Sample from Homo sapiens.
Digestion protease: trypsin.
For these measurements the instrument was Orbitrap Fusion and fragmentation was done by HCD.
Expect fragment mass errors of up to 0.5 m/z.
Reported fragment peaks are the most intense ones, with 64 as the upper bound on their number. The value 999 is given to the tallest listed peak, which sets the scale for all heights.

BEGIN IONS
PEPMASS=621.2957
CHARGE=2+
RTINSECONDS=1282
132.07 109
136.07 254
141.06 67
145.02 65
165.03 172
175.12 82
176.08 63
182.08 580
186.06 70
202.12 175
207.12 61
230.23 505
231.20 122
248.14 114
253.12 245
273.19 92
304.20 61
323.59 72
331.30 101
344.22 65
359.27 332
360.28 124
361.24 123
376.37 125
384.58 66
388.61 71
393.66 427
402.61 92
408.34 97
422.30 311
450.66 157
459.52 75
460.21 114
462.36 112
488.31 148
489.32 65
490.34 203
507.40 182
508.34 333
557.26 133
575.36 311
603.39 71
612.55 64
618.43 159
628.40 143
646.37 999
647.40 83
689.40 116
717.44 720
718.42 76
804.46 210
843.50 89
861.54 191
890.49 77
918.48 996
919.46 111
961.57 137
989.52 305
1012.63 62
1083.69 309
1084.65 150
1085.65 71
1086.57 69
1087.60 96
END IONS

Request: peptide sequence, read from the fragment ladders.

Taking the precursor at m/z 621.2957 with its charge of 2+, we get a neutral mass of 1240.577 Da.

b fragments, read from the N-terminus, starting with one proton (1.007):
b1 359.27: +358.26 = E with the terminal +229.16
b2 488.31: +129.04 = E
b3 575.36: +87.05 = S
b4 646.37: +71.01 = A
b5 717.44: +71.07 = A
b6 804.46: +87.02 = S
b7 861.54: +57.08 = G
b8 918.48: +56.94 = G
b9 989.52: +71.04 = A
The gap from the last b ion to the whole peptide (MH+, less water) is 234.05, which corresponds to a gap, perhaps A + Y, or F + S, or H + P, or M(+15.99) + S

Sequence with mass gaps: [TMT6plex]-EESAASGGA<gap 234.05>.

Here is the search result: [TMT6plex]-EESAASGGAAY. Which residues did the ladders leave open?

AY accounts for the 234.05 gap (calc. 234.100).
Calculated mass 1240.577 Da; observed 1240.577 Da.

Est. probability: 99%
Peak identities: Imm-Y at 136.07, y1 at 182.08, y2 at 253.12, a1 at 331.30, b1 at 359.27, a2 at 460.21, b2 at 488.31, b2 13C at 489.32, b3-H2O at 557.26, b3 at 575.36, precursor-H2O^2 at 612.55, a4 at 618.43, b4-H2O at 628.40, b4 at 646.37, b4 13C at 647.40, a5 at 689.40, b5 at 717.44, b5 13C at 718.42, b6 at 804.46, b7-H2O at 843.50, b7 at 861.54, a8 at 890.49, b8 at 918.48, b8 13C at 919.46, a9 at 961.57, b9 at 989.52